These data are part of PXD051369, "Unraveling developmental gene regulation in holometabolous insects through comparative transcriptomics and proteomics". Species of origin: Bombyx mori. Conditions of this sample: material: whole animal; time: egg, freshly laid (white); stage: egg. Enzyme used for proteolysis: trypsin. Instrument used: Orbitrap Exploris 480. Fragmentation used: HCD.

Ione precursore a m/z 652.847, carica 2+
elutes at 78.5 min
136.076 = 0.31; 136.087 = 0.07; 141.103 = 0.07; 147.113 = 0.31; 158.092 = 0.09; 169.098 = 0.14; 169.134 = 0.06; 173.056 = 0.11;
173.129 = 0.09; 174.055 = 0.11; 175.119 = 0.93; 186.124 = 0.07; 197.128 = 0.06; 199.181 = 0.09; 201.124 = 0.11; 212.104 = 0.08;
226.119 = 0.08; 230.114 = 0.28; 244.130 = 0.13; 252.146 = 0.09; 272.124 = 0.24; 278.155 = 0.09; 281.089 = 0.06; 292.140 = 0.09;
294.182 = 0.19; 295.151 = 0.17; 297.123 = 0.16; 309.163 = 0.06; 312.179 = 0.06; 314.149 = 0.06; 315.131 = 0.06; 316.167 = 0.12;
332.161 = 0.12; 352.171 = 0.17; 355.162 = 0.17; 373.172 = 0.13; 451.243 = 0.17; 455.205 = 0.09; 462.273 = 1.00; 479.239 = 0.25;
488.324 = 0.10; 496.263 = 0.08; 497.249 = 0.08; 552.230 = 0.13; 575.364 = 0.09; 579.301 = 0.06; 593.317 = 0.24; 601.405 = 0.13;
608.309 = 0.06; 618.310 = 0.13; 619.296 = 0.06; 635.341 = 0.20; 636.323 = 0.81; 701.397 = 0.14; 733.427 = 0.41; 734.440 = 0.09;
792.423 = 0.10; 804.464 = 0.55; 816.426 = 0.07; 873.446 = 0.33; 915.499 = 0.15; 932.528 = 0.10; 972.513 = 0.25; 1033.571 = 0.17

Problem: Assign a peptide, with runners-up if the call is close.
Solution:
* DGVTQAGTLPAFK, confident

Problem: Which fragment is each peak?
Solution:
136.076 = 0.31 ?; 136.087 = 0.07 ?; 141.103 = 0.07 ?; 147.113 = 0.31 y1; 158.092 = 0.09 ?; 169.098 = 0.14 ?; 169.134 = 0.06 ?; 173.056 = 0.11 b2;
173.129 = 0.09 ?; 174.055 = 0.11 ?; 175.119 = 0.93 ?; 186.124 = 0.07 ?; 197.128 = 0.06 ?; 199.181 = 0.09 ?; 201.124 = 0.11 ?; 212.104 = 0.08 internal AGT-18;
226.119 = 0.08 ?; 230.114 = 0.28 internal AGT; 244.130 = 0.13 a3; 252.146 = 0.09 ?; 272.124 = 0.24 b3; 278.155 = 0.09 ?; 281.089 = 0.06 ?; 292.140 = 0.09 ?;
294.182 = 0.19 y2; 295.151 = 0.17 ?; 297.123 = 0.16 ?; 309.163 = 0.06 ?; 312.179 = 0.06 ?; 314.149 = 0.06 ?; 315.131 = 0.06 ?; 316.167 = 0.12 internal PAF;
332.161 = 0.12 ?; 352.171 = 0.17 ?; 355.162 = 0.17 b4-18; 373.172 = 0.13 b4; 451.243 = 0.17 ?; 455.205 = 0.09 ?; 462.273 = 1.00 y4; 479.239 = 0.25 ?;
488.324 = 0.10 ?; 496.263 = 0.08 ?; 497.249 = 0.08 ?; 552.230 = 0.13 ?; 575.364 = 0.09 ?; 579.301 = 0.06 ?; 593.317 = 0.24 ?; 601.405 = 0.13 ?;
608.309 = 0.06 ?; 618.310 = 0.13 ?; 619.296 = 0.06 ?; 635.341 = 0.20 ?; 636.323 = 0.81 ?; 701.397 = 0.14 ?; 733.427 = 0.41 y7; 734.440 = 0.09 ?;
792.423 = 0.10 ?; 804.464 = 0.55 y8; 816.426 = 0.07 ?; 873.446 = 0.33 ?; 915.499 = 0.15 y9-17; 932.528 = 0.10 y9; 972.513 = 0.25 ?; 1033.571 = 0.17 y10

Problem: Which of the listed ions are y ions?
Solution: y1, y2, y4, y7, y8, y9 and y10.